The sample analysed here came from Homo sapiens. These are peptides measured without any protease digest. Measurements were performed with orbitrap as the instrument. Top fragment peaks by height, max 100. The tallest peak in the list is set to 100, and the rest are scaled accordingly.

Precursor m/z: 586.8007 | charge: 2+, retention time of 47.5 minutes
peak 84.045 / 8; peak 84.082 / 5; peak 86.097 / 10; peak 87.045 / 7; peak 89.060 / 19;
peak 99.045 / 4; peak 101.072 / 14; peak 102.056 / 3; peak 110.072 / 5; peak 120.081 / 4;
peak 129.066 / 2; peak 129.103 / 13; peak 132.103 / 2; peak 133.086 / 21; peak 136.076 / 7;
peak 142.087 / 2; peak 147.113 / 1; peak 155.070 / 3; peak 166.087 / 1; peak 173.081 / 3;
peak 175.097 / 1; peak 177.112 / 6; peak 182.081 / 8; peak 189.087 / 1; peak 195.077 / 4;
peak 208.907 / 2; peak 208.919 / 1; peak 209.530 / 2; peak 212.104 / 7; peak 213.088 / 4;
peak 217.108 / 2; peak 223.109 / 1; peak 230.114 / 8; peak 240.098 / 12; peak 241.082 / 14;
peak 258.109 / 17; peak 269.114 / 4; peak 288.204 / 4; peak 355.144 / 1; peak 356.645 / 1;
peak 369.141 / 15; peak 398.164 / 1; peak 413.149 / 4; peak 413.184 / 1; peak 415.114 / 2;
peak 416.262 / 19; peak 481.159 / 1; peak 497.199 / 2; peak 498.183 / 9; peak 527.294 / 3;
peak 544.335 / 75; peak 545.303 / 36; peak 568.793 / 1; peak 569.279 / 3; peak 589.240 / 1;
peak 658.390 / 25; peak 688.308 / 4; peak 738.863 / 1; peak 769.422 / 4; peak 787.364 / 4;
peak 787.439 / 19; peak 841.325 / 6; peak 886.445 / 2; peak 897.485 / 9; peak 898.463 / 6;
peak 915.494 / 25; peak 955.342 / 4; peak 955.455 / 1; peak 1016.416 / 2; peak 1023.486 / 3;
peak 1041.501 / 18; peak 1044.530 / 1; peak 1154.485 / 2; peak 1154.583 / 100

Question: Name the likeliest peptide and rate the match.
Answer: QEQEIEQRL
Conf.: very high, 99%

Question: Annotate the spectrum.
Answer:
Imm-E-H2O	84.045
Imm-L/I	86.097
a1	101.072
Imm-E	102.056
y1	132.103
a2	230.114
b2-H2O	240.098
b2-NH3	241.082
b2	258.109
y2	288.204
b3-NH3	369.141
y3	416.262
b4-H2O	497.199
b4-NH3	498.183
y4-H2O	527.294
y4	545.303
y5	658.390
y6-H2O	769.422
y6	787.439
y7-H2O	897.485
y7-NH3	898.463
y7	915.494
b8-H2O	1023.486
b8	1041.501
y8	1044.530